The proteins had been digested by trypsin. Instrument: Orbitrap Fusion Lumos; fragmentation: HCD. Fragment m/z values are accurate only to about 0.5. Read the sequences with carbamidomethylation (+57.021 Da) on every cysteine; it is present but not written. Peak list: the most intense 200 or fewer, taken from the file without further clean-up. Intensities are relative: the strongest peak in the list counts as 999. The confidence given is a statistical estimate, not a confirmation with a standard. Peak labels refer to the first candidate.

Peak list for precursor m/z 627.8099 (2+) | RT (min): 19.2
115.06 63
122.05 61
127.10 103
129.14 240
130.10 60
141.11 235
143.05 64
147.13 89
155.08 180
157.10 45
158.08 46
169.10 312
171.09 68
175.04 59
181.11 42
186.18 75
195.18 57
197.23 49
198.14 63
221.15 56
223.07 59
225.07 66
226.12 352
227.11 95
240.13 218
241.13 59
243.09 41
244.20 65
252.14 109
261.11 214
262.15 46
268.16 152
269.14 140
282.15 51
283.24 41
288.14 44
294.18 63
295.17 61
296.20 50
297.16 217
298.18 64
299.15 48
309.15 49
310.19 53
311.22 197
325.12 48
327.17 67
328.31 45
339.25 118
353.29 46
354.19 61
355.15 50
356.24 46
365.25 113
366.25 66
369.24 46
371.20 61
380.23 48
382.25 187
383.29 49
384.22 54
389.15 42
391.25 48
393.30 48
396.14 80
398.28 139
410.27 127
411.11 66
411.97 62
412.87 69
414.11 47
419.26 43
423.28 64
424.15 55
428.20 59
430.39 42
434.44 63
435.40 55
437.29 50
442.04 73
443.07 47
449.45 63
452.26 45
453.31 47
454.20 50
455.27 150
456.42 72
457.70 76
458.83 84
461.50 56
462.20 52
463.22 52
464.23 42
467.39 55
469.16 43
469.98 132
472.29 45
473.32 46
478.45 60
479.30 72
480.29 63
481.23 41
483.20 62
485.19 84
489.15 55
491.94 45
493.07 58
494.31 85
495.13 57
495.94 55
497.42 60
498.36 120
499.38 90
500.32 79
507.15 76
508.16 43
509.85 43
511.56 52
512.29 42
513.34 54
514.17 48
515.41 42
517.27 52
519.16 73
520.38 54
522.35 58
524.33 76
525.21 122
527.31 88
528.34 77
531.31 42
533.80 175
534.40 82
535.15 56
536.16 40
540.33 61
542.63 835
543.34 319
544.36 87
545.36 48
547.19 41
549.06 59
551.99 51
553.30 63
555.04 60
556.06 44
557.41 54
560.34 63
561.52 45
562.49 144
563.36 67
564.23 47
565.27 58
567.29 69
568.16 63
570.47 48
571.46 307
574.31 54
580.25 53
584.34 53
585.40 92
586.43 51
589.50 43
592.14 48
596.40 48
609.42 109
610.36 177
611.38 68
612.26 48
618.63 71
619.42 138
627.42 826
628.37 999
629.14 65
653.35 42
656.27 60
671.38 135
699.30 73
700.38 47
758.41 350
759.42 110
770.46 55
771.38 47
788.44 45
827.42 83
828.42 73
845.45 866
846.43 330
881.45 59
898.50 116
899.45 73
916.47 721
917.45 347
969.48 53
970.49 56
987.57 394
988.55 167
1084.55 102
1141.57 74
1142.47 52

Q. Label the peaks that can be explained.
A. 129.14 [y1-18], 147.13 [y1], 171.09 [b2], 240.13 [a3], 261.11 [y2], 268.16 [b3], 311.22 [a4], 339.25 [b4], 382.25 [a5], 398.28 [y3], 410.27 [b5], 455.27 [y4], 458.83 [y9^2], 479.30 [b6-18], 494.31 [y10^2], 497.42 [b6], 524.33 [y5-18], 525.21 [y5-17], 542.63 [y5 or y11^2], 571.46 [y12^2], 584.34 [b7], 671.38 [y6], 758.41 [y7], 759.42 [y7+i], 827.42 [y8-18], 845.45 [y8], 846.43 [y8+i], 898.50 [y9-18], 916.47 [y9], 917.45 [y9+i], 987.57 [y10], 988.55 [y10+i], 1084.55 [y11], 1141.57 [y12], 1142.47 [y12+i]

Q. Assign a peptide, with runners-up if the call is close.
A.
1) LGPAASSESGHNK (99%)